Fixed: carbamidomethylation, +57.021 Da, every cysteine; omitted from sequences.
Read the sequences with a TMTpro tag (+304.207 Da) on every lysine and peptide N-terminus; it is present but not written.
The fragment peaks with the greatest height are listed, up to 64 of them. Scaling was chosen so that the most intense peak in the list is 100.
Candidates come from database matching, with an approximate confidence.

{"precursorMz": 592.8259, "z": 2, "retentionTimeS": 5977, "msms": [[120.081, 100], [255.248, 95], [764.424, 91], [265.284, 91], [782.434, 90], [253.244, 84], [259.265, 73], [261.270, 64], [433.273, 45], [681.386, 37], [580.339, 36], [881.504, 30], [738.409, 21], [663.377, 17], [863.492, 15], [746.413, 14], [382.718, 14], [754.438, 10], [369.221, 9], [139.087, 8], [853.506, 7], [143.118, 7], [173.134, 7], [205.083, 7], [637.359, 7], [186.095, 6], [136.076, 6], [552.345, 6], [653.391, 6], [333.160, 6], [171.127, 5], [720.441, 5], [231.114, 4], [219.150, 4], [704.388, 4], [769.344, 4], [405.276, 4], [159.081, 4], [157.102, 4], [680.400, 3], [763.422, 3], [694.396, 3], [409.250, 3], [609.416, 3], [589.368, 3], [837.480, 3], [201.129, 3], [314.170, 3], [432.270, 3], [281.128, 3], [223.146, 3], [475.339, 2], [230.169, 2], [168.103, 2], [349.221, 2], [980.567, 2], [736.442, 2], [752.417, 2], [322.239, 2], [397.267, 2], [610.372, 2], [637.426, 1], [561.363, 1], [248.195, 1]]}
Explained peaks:
  120.081 immonium F
  764.424 b4-H2O
  782.434 b4
  433.273 b1
  681.386 b3
  580.339 b2
  881.504 b5
  663.377 b3-H2O
  863.492 b5-H2O
  754.438 a4
  853.506 a5
  205.083 y2
  552.345 a2
  653.391 a3
  405.276 a1
  980.567 b6
Peptide call: QFTTVVAD, 98%
Elemental formula: C47[13C]7H86N10[15N]2O17 | Error: -3.1 ppm

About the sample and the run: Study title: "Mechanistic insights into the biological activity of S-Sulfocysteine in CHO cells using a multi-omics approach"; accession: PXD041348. The sample analysed here came from Cricetulus griseus. The sample: run type: fraction series; strain: CHO-K1 GS; material: cells; extract: tryptic peptides, high pH reversed-phase fraction; fraction: fraction 2. The protein sample was treated with trypsin for digestion. Which instrument? timsTOF Pro.